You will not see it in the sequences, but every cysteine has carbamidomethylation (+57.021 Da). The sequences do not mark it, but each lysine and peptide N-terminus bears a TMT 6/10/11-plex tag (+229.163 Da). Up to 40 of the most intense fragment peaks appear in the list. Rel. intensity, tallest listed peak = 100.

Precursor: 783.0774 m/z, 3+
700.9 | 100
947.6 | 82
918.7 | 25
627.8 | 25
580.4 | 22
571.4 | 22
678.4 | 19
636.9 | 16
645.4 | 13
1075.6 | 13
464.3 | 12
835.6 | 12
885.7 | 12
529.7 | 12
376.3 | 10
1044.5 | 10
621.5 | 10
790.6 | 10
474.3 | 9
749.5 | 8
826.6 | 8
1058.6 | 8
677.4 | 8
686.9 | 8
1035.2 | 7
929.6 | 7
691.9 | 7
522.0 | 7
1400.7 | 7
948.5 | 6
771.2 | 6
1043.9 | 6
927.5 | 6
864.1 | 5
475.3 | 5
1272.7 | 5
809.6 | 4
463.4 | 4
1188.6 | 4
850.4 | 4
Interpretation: CASEIHMTLQPTAGGTSK
Confidence in the match: 99%
Formula: C93[13C]8H169N25[15N]2O32S2
Calculated monoisotopic mass: 2346.2077 Da
Matched intensity: 73%
Cleavages seen: 12 of 17
Protein: Nesprin-2 (SYNE2, Q8WXH0)
Residues: 1032-1049
Taxon: Homo sapiens
Order taken from the database: C1-E4, I5-H6, G15-T16
Fragment annotation: y1 = 376.3, y2 = 463.4, b6²⁺ = 464.3, y8²⁺ = 474.3, b8²⁺ = 580.4, y4 = 621.5, b9-H2O²⁺ = 627.8, y11²⁺ = 645.4, b4 = 677.4, y5 = 678.4, b10-H2O²⁺ = 691.9, b10²⁺ = 700.9, y6 = 749.5, b13-H2O²⁺ = 826.6, b13²⁺ = 835.6, y7 = 850.4, b14²⁺ = 864.1, b6 = 927.5, y8-H2O = 929.6, y8 = 947.6, y8+i = 948.5, b7 or y9-NH3 = 1058.6, y9 = 1075.6, y10 = 1188.6, b9 = 1272.7, b10 = 1400.7

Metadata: Organism(s): Homo sapiens. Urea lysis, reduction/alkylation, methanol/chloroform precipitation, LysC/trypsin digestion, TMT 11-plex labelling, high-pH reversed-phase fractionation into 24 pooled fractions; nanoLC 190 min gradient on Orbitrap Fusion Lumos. Sample conditions: run type: fraction series; strain: Jurkat; material: cells; health: T-cell acute lymphoblastic leukemia cell line; time: 4 hours; tmt channels: vehicle (DMSO) x3, ALV1 1 µM, ALV2 1 µM; fraction: 3. Peptides were generated by digestion with trypsin. These are CID spectra acquired on Orbitrap Fusion Lumos. MS2 resolution: low (0.5 m/z tolerance).